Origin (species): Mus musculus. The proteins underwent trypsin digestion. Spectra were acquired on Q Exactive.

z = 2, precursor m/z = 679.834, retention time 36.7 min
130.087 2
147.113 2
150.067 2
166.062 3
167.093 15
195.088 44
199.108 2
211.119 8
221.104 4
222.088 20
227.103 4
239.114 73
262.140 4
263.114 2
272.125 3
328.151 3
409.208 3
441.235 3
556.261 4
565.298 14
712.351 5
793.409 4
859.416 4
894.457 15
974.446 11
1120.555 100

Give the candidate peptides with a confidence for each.
THPETLDK(+27.99)FDK - 0.90

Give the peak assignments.
130.087: y1-NH3
147.113: y1
199.108: internal-PE-CO
211.119: a2
221.104: b2-H2O
227.103: internal-PE
239.114: b2
262.140: y2
272.125: internal-DK(+27.99)
328.151: internal-PET
409.208: y3
441.235: internal-PETL
556.261: internal-PETLD
565.298: y4
712.351: internal-PETLDK(+27.99)
793.409: y6
894.457: y7
1120.555: y9

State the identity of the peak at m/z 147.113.
That's y1 at m/z 147.113, in other words the last residue (K), charge 1+.

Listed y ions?
y1, y2, y3, y4, y6, y7 and y9.